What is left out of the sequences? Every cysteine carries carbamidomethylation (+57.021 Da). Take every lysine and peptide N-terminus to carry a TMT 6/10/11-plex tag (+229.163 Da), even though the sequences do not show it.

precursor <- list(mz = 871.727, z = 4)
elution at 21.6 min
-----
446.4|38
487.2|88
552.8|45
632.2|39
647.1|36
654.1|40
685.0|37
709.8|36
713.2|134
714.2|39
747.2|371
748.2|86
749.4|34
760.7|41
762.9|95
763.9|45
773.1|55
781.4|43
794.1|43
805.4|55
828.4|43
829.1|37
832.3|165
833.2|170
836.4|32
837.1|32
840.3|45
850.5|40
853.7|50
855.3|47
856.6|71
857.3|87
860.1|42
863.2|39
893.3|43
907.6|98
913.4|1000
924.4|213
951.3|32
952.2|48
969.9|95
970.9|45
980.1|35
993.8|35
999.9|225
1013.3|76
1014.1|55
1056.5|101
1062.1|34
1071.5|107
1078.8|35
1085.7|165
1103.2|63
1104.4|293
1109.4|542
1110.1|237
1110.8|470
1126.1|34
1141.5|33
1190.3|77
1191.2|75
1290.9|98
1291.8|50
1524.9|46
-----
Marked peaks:
487.2,y4
552.8,b6 2+
632.2,b4
713.2,y6
714.2,y6 M+1
747.2,b5
748.2,b5 M+1
762.9,y12 2+
913.4,y19 3+
924.4,b18 3+
969.9,y14 2+
999.9,b20 3+
1056.5,y23 3+ or b14-NH3 2+
1071.5,b22 3+
1104.4,b6
1141.5,y8
1524.9,y12
Suggested sequence: SEGEDKPQSEGKPASQAKPESQPR
Assignment confidence: secure, 99%
Modifications: only the fixed ones; Formula: C137[13C]16H251N37[15N]4O50; Calculated mass: 3482.8777 Da; Bond coverage: 9 of 23; Organism: Homo sapiens; Precursor neutral mass: 3482.879 Da; Order not shown by the fragments: S1-E4, P7-E10, G11-K12, P13-Q16, A17-K18, P19-E20, S21-Q22, P23-R24

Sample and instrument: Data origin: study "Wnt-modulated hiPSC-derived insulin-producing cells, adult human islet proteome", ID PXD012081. organism=Homo sapiens. Conditions of this sample: run type: fraction series; material: hiPSC-derived pancreatic endocrine cells and adult pancreatic islets (mixed in TMT pool); extract: basic pH reversed-phase peptide fraction. The peptides come from proteins digested with trypsin. Spectra were recorded on Orbitrap Fusion using CID fragmentation. Fragment masses are of low resolution, good to about 0.5 m/z.